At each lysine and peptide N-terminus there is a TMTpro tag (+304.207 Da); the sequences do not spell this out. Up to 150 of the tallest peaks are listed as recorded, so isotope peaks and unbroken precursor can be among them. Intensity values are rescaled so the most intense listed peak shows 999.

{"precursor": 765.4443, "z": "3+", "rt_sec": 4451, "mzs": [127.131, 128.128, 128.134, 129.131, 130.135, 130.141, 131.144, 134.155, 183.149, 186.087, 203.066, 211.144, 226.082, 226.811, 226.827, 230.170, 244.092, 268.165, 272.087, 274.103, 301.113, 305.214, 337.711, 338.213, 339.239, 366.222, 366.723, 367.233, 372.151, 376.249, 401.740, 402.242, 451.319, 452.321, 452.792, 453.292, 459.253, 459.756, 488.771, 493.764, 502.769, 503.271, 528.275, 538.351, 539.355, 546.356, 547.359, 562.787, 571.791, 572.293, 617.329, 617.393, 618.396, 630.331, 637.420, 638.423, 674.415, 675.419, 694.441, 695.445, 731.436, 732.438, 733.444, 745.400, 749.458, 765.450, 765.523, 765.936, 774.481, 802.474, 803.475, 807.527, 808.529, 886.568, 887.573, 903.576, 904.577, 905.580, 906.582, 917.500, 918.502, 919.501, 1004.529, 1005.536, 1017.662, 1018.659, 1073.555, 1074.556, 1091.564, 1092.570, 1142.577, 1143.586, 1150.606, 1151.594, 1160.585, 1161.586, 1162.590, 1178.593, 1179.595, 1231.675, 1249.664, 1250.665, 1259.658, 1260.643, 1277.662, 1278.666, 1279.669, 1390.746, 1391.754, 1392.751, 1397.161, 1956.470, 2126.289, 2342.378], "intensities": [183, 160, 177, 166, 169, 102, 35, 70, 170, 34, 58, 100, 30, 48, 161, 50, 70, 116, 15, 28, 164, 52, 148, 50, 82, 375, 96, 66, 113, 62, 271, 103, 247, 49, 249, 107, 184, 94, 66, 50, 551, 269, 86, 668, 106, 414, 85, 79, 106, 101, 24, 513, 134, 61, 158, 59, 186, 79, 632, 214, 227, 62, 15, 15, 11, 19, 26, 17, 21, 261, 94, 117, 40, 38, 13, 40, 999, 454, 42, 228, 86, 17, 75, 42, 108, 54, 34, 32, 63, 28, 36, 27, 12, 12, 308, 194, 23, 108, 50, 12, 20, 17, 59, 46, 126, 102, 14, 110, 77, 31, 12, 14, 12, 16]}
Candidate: AGIAGGADSSSVLPIGVSK 0.99
PTMs: only the fixed ones | Precursor error: -1.2 ppm | Intensity explained: 74% | Cleavages seen: 17 of 18 | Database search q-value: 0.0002 | Precursor neutral mass: 2293.311 Da | Order taken from the database: G2-I3
Ion assignments: 451.319 y1, 538.351 y2, 637.420 y3, 694.441 y4, 807.527 y5, 904.577 y6, 452.792 y6++, 1017.662 y7, 376.249 b1, 546.356 b3, 617.393 b4, 674.415 b5, 731.436 b6, 802.474 b7, 917.500 b8, 1004.529 b9, 1091.564 b10, 1178.593 b11, 1277.662 b12, 1390.746 b13, 886.568 y6-H2O, 1073.555 b10-H2O, 1160.585 b11-H2O, 1259.658 b12-H2O, 774.481 a7, 1150.606 a11, 1249.664 a12, 183.149 internal LP-CO, 186.087 internal AGG, 203.066 internal DS, 211.144 internal LP, 244.092 internal GAD, 268.165 internal PIG, 274.103 internal ADS, 301.113 internal GGAD, 367.233 internal PIGV, 305.214 intact tag, 127.131 tag reporter, 128.128 tag reporter, 128.134 tag reporter, 129.131 tag reporter, 130.135 tag reporter, 130.141 tag reporter, 131.144 tag reporter, 134.155 tag reporter, 452.321 y1 isotope, 453.292 y6++ isotope, 539.355 y2 isotope, 547.359 b3 isotope, 618.396 b4 isotope, 638.423 y3 isotope, 675.419 b5 isotope, 695.445 y4 isotope, 732.438 b6 isotope, 733.444 b6 2nd isotope, 803.475 b7 isotope, 808.529 y5 isotope, 887.573 y6-H2O isotope, 905.580 y6 isotope, 906.582 y6 2nd isotope, 918.502 b8 isotope, 919.501 b8 2nd isotope, 1005.536 b9 isotope, 1018.659 y7 isotope, 1074.556 b10-H2O isotope, 1092.570 b10 isotope, 1161.586 b11-H2O isotope, 1162.590 b11-H2O 2nd isotope, 1179.595 b11 isotope, 1250.665 a12 isotope, 1278.666 b12 isotope, 1279.669 b12 2nd isotope, 1391.754 b13 isotope, 1392.751 b13 2nd isotope

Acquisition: The proteins had been digested by trypsin. Measurements were performed with Orbitrap Fusion Lumos as the instrument.